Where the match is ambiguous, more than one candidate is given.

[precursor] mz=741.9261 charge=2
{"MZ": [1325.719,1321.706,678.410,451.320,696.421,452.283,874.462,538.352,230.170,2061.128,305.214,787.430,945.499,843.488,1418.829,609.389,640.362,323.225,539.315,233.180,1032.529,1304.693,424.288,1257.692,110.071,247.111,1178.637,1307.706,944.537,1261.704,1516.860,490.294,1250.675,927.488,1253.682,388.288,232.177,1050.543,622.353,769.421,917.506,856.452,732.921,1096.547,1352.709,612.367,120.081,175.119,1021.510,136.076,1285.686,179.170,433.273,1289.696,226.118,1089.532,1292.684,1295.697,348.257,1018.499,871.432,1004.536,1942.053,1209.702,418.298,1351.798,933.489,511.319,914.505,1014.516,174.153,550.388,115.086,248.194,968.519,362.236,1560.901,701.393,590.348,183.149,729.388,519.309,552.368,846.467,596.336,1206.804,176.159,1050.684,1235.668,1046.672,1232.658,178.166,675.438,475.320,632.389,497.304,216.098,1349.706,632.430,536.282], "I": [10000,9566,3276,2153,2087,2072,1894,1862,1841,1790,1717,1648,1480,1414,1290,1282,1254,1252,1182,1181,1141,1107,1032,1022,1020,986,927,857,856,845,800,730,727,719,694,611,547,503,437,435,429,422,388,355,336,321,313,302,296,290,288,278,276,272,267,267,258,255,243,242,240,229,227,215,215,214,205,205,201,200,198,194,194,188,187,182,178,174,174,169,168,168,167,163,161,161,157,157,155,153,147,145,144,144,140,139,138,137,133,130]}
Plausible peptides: {"[+304.2071]-FSTFSASK[+304.2071]": "99%"}
Mods: a TMTpro tag on the N-terminus and a TMTpro tag on K8 | Precursor error: +0.1 ppm | Backbone bonds with an ion: 7 of 7 | From protein: Calmodulin-regulated spectrin-associated protein 1 (Camsap1, D3Z8E6) | Residues: 171-178 | Taxon: Rattus norvegicus
Peak assignments:
120.08 imm. F
305.21 whole tag
424.29 a1
451.32 y1
452.28 b1
511.32 a2
538.35 y2
539.32 b2
609.39 y3
612.37 a3
622.35 b3-18
640.36 b3
678.41 y4-18
696.42 y4
732.92 precursor-18(2+)
769.42 b4-18
787.43 b4
843.49 y5
846.47 a5
856.45 b5-18
874.46 b5
917.51 a6
927.49 b6-18
944.54 y6
945.50 b6
1004.54 a7
1014.52 b7-18
1032.53 b7

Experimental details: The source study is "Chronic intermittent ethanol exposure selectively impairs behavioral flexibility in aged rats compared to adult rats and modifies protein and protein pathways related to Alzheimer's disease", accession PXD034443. The sample was sourced from Rattus norvegicus. Sample conditions: material: hippocampus; time: aged (70 weeks old at start); tmt mix: ethanol gavage and water gavage rats; fraction: 18. Peptides were generated by digestion with trypsin. Which instrument? Q Exactive HF.